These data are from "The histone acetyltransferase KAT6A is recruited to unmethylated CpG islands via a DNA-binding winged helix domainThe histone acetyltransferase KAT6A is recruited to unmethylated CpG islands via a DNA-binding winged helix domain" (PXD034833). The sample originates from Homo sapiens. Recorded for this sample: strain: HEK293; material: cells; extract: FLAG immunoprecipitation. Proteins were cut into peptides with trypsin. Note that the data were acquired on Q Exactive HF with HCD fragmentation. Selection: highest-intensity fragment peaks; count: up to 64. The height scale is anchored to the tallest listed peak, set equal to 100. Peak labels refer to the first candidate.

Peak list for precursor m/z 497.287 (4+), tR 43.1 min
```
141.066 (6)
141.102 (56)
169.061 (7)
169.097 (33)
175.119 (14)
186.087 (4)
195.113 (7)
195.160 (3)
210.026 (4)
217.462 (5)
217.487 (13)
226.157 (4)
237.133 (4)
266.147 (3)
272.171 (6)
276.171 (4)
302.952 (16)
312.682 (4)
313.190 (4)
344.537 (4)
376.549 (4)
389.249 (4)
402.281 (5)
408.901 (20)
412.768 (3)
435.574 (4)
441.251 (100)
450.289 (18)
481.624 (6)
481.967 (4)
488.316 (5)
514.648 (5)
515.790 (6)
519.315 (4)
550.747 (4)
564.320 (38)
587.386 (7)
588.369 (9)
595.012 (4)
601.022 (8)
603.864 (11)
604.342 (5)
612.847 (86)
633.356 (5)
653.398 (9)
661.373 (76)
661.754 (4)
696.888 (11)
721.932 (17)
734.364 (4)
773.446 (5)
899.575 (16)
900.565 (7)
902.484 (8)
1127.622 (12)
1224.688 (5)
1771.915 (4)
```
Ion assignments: 169.061: b(2)-NH3 | 175.119: y(1) | 186.087: b(2) | 276.171: y(2) | 389.249: y(3) | 450.289: y(8)(2+) | 481.624: y(13)(3+) | 488.316: y(4) | 514.648: y(14)(3+) | 587.386: y(5) | 601.022: y(17)(3+) | 603.864: y(11)(2+) | 653.398: y(12)(2+) | 721.932: y(13)(2+) | 899.575: y(8)
Interpretation: ANGTTVHVGIHPSKVVITR
How sure: very strong, 99%
Close rivals: none in contention
Modified residues: none
Theoretical neutral mass: 1985.1170 Da
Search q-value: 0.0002
Measured neutral mass: 1985.119 Da